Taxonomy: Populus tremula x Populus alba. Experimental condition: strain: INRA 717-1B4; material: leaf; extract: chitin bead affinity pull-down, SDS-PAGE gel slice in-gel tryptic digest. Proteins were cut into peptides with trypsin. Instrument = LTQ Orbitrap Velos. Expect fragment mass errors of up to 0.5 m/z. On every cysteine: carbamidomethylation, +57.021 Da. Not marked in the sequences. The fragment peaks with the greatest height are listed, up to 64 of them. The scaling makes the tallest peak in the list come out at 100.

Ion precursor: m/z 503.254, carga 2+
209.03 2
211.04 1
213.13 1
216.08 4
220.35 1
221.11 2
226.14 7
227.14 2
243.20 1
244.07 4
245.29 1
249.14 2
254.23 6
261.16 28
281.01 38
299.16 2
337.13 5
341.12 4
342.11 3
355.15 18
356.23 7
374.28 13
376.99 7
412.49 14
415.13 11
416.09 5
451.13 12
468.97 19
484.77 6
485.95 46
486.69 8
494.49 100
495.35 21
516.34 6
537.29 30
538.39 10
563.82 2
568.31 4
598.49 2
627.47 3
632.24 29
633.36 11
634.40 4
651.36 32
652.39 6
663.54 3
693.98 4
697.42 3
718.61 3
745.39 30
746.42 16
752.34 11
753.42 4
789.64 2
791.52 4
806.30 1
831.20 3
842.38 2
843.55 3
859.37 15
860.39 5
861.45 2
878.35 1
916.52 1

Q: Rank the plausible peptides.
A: [Gln->pyro-Glu]-QAATNYLNK
ID confidence: 99%

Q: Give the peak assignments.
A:
ion	m/z
y2 +NK	261.16
y3 +L	374.28
y4 +Y	537.29
y5 +N	651.36
y6 +T	752.34
y7++ +A	412.49
b3 +[Gln->pyro-Glu]-QAA	254.23
b4 +T	355.15
b6 +NY	632.24
b7 +L	745.39
b8 +N	859.37
y2-NH3	244.07
b4-H2O	337.13
b5-H2O	451.13
b8-NH3	842.38
a3	226.14
parent-H2O++	494.49
y4 isotope	538.39
b6 isotope	633.36
y5 isotope	652.39
b7 isotope	746.42
y6 isotope	753.42
b8 isotope	860.39

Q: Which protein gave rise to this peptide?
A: GDSL-motif lipase/hydrolase family protein (POPTR_019G008300, A0A3N7G814, Populus trichocarpa), residues 153 to 161 (other genes whose proteins hold it: 2).

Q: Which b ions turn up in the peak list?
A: b3, b4, b6, b7 and b8.

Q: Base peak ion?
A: Peak at m/z 494.49, assigned parent-H2O++: the whole peptide after loss of water.